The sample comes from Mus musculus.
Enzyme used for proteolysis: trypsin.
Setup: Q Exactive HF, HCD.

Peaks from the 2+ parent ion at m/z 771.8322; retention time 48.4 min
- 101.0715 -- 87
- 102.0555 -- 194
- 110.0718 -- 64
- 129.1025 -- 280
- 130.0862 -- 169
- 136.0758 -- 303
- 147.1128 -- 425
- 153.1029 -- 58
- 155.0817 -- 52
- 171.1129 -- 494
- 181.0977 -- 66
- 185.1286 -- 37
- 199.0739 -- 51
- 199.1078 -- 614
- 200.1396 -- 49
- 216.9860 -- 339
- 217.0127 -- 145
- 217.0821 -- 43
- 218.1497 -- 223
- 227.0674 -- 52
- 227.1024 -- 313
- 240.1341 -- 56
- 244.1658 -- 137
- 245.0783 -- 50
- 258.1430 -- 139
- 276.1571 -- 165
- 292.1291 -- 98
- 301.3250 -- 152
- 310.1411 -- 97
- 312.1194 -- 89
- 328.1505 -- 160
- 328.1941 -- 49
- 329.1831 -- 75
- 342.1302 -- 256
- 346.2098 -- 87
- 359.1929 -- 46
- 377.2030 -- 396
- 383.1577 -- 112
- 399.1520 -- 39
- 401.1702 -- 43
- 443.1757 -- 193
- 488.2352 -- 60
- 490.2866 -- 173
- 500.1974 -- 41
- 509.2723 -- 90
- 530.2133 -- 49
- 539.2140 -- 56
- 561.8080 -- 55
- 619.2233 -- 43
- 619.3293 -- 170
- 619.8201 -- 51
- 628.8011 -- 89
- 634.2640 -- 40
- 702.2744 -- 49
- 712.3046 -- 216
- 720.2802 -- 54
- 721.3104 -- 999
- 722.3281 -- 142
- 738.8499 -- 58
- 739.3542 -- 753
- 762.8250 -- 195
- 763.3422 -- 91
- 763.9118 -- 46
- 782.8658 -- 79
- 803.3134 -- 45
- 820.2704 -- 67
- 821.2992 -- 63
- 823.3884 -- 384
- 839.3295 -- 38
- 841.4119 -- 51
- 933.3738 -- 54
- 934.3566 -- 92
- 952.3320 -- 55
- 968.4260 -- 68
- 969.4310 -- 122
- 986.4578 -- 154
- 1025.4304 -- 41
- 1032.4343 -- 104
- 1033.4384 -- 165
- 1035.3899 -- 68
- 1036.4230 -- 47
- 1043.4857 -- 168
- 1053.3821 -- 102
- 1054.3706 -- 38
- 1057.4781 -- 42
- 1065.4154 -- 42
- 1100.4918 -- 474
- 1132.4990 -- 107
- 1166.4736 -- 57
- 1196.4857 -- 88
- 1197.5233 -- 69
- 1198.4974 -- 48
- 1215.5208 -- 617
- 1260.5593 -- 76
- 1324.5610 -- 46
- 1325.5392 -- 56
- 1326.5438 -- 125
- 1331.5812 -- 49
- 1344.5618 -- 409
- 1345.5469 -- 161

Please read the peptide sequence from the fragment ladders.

Precursor: m/z 771.8322; charge: 2+; neutral mass: 1541.650 Da.

y series from the C-terminal end, starting value H2O + H+ (19.018):
y1 147.1128: +128.0950 = K
y2 276.1571: +129.0443 = E
y3 377.2030: +101.0459 = T
y4 490.2866: +113.0836 = L/I
y5 619.3293: +129.0427 = E
y7 823.3884: +204.0591 = a gap, perhaps C + T, or G + M(+15.99)
y8 986.4578: +163.0694 = Y
y 1100.4918: +114.0340 = a gap consistent with N, or G + G
y 1215.5208: +115.0290 = D
y 1344.5618: +129.0410 = E
The whole peptide (MH+) lies 198.10 above the last y ion, matching a gap, perhaps P + T

b fragments, read from the N-terminus, starting with one proton (1.007):
b2 199.1078: +198.1005 = a gap, perhaps P + T
b3 328.1505: +129.0427 = E
b4 443.1757: +115.0252 = D
b5 500.1974: +57.0217 = G
b7 720.2802: +220.0828 = a gap, perhaps G + Y
b 1053.3821: +333.1019 = a gap, perhaps M(+15.99) + W
b 1166.4736: +113.0915 = L/I
Step from the last b ion to MH+ less water: 358.17 = an unresolved gap

Joining the ladders at b 500.1974 and y 986.4578: 57.01 = G

These singly charged ions give only part of the sequence: [gap 198.1005]EDGGY[gap 204.0591]ELTEK. L is written for L/I.

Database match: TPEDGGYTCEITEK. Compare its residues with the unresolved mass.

The gap of 198.1005 is TP, calculated 198.100.
The gap of 204.0591 is TC, calculated 204.057.
Whole peptide: calculated 1541.656 Da, measured 1541.650.

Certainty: secure
Annotated peaks:
ion	m/z
imm E	102.0555
y1-H2O	129.1025
y1-NH3	130.0862
imm Y	136.0758
y1	147.1128
a2	171.1129
b2-H2O	181.0977
b2	199.1078
int. ED-CO	217.0821
int. ED-H2O	227.0674
int. PE	227.1024
int. ED	245.0783
y2-H2O	258.1430
y2	276.1571
b3-H2O	310.1411
b3	328.1505
int. PED	342.1302
y3-H2O	359.1929
y3	377.2030
int. PEDG	399.1520
b4	443.1757
y4	490.2866
b5	500.1974
b6-H2O	539.2140
y5	619.3293
b7-H2O	702.2744
y13-H2O²⁺	712.3046
b7	720.2802
y13²⁺	721.3104
parent-H2O²⁺	762.8250
b8-H2O	803.3134
y7	823.3884
y8-NH3	969.4310
y8	986.4578
b10	1053.3821
y10	1100.4918
b11	1166.4736
y11-NH3	1198.4974
y11	1215.5208
y12-H2O	1326.5438
y12	1344.5618